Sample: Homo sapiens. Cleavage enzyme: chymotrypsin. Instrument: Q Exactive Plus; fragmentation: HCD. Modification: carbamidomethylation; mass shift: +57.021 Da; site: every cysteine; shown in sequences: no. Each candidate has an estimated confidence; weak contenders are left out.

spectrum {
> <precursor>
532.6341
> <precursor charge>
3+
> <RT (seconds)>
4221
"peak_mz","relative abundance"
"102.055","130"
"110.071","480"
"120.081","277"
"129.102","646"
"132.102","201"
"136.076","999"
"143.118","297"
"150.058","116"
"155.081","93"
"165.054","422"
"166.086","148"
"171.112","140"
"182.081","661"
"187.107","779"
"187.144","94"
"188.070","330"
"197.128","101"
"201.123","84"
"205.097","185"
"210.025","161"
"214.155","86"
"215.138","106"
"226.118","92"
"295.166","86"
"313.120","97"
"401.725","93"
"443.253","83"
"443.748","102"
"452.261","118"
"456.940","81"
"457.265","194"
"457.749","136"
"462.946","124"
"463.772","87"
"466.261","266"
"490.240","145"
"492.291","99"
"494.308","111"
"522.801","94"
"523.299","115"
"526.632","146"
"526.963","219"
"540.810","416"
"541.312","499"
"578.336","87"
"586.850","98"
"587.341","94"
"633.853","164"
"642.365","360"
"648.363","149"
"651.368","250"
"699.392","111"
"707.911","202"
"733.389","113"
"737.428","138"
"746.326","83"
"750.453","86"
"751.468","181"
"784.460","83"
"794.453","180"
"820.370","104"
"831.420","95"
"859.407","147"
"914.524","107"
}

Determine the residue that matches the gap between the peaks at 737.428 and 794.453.
The spacing of 57.025 matches glycine (G), whose residue mass is 57.021.

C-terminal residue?
Tyrosine, written Y.

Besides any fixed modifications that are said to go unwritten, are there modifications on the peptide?
No.

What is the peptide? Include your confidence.
QIRLPEGHLKELY 99%

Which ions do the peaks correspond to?
136.076	immonium Y
182.081	y(1)
110.071	immonium H
642.365	b(11)-H2O(2+)
466.261	b(8)(2+)
651.368	b(11)(2+)
526.963	parent-NH3(3+)
707.911	b(12)(2+)
794.453	b(7)
648.363	y(5)-NH3
526.632	parent-H2O(3+)
737.428	b(6)
457.749	b(8)-NH3(2+)
102.055	immonium E
523.299	b(9)(2+) iso1
494.308	b(4)-NH3
699.392	b(12)-NH3(2+)
586.850	b(10)(2+)
522.801	b(9)(2+)
401.725	y(6)(2+)
578.336	b(10)-NH3(2+)
214.155	a(2)
295.166	y(2)

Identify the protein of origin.
Heat shock 70 kDa protein 12A (HSPA12A, O43301), residues 327 to 339.

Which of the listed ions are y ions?
y1, y2 and y6.